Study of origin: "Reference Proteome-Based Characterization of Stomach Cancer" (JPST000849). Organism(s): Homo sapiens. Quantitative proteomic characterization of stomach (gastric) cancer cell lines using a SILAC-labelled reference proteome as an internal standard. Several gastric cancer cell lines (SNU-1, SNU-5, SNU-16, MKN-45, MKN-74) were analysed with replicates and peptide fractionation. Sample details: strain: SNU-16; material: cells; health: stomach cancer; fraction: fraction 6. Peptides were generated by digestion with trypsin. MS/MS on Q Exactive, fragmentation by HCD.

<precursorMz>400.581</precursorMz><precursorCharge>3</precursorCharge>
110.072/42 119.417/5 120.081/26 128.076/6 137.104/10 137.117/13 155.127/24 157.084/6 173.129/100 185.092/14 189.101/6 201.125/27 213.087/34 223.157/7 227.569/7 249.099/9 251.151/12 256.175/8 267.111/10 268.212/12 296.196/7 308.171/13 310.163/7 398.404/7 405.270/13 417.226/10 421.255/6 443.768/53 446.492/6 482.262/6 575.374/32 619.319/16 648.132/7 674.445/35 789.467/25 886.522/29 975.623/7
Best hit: ISIPDVGLHLK[+8.0142]
Certainty: 0.99
Theoretical neutral mass: 1198.7165 Da | Bonds covered: 8 of 10 | Source protein: Neuroblast differentiation-associated protein AHNAK (AHNAK, Q09666) | Protein positions: 1451-1461 | Taxon: Homo sapiens | Observed mass: 1198.721 Da | Residues the ladder does not order: I1-S2, G7-L8
Ion assignments:
  155.127 y1
  268.212 y2
  405.270 y3
  575.374 y5
  674.445 y6
  789.467 y7
  886.522 y8
  443.768 y8^2
  201.125 b2
  137.117 y1-H2O
  296.196 b3-H2O
  173.129 a2
  185.092 internal PD-CO
  213.087 internal PD
  223.157 internal LH-CO
  251.151 internal LH
  308.171 internal GLH
  421.255 internal GLHL
  482.262 internal PDVGL
  619.319 internal PDVGLH
  110.072 imm(H)